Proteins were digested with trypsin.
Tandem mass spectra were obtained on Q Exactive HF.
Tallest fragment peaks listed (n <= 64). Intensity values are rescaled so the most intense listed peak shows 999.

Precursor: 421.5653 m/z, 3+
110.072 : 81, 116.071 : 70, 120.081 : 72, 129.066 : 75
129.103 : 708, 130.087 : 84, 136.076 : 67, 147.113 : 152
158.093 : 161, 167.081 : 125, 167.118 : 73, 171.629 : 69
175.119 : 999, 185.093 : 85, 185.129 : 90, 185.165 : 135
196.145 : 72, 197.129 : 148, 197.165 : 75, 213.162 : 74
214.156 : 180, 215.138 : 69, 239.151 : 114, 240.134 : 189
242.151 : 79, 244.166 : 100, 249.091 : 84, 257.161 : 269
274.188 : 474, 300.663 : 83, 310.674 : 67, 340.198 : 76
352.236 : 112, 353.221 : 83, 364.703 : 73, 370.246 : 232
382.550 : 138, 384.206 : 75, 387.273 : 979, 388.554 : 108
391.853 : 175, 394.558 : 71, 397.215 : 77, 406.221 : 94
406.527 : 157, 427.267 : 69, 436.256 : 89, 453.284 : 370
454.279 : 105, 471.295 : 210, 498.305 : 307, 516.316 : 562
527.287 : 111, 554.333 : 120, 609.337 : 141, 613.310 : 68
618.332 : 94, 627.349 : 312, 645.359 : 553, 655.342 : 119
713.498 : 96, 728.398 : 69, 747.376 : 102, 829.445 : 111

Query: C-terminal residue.
Arginine (R).

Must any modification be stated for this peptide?
Yes. The peptide carries the following: oxidation on M5.

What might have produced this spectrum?
KQITM[Oxidation]EELVR
Estimated probability: 99%
Also possible: -

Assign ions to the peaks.
175.12 (y1), 274.19 (y2), 387.27 (y3), 516.32 (y4), 645.36 (y5), 257.16 (b2), 370.25 (b3), 471.30 (b4), 618.33 (b5), 747.38 (b6), 158.09 (y1-NH3), 498.31 (y4-H2O), 627.35 (y5-H2O), 728.40 (y6-CH4SO), 829.45 (y7-CH4SO), 239.15 (b2-H2O), 240.13 (b2-NH3), 120.08 (b2-H2O++), 352.24 (b3-H2O), 353.22 (b3-NH3), 453.28 (b4-H2O), 554.33 (b5-CH4SO), 300.66 (b5-H2O++), 185.17 (internal LV-CO), 197.13 (internal IT-H2O), 213.16 (internal LV), 214.16 (internal QI-CO), 215.14 (internal IT), 242.15 (internal QI), 249.09 (internal TM[Oxidation])

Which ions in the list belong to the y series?
y1, y2, y3, y4 and y5.